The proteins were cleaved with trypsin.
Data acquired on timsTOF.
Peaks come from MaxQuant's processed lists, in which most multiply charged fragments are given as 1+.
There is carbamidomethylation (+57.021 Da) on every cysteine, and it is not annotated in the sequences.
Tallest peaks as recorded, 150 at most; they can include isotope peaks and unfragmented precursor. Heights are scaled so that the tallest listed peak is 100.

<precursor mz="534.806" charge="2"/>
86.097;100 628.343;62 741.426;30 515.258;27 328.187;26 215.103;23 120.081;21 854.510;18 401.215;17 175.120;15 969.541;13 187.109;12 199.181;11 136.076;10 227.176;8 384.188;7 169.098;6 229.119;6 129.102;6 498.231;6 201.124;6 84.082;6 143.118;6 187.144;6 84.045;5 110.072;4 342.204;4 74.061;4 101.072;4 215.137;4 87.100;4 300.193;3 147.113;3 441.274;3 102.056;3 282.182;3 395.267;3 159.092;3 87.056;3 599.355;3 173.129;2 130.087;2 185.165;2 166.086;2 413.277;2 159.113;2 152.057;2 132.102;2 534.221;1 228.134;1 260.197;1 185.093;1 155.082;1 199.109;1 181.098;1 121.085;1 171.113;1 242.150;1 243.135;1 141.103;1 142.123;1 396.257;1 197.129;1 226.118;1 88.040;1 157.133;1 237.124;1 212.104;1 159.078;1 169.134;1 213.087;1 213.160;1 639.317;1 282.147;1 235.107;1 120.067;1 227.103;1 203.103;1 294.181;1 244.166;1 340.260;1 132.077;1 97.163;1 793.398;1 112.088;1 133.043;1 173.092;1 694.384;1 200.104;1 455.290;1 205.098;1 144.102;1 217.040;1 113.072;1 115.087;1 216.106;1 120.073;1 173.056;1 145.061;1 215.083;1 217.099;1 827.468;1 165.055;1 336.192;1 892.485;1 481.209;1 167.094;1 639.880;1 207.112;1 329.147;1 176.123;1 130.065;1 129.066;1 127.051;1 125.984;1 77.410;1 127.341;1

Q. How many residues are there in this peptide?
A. It has 9 residues.

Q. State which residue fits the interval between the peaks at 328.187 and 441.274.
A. The gap comes to 113.087. The residue that fits is leucine or isoleucine (L/I), residue mass 113.084.

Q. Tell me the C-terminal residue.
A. R, that is, arginine.

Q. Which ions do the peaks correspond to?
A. imm(E-H2O) (84.05), imm(L/I) (86.10), imm(N) (87.06), imm(L/I) iso1 (87.10), imm(D) (88.04), imm(E) (102.06), imm(R-NH3) (112.09), y1 (175.12), y1 iso1 (176.12), a2 (187.11), PE-CO internal (199.11), LL-CO internal (199.18), DL-CO internal (201.12), NP internal (212.10), b2 (215.10), b2 iso1 (216.11), PE internal (227.10), LL internal (227.18), LN internal (228.13), DL internal (229.12), a3 (300.19), b3 (328.19), LLL internal (340.26), DLL internal (342.20), y3-NH3 (384.19), y3 (401.22), a4 (413.28), b4 (441.27), DLLL internal (455.29), y4-NH3 (498.23), y4 (515.26), y5 (628.34), y6 (741.43), y7 (854.51), y8 (969.54)

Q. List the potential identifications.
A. VDLLLNPER (high)

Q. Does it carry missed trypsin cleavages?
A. No, none.

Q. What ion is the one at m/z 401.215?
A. Ion y3 is the peak at m/z 401.215: the last 3 residues (PER), charge 1+.

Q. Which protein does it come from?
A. ERO1-like protein alpha (Ero1a, Q8R180), residues 178 to 186 (not unique: other genes encoding it, 1).

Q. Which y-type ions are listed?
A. y1, y3, y4, y5, y6, y7 and y8.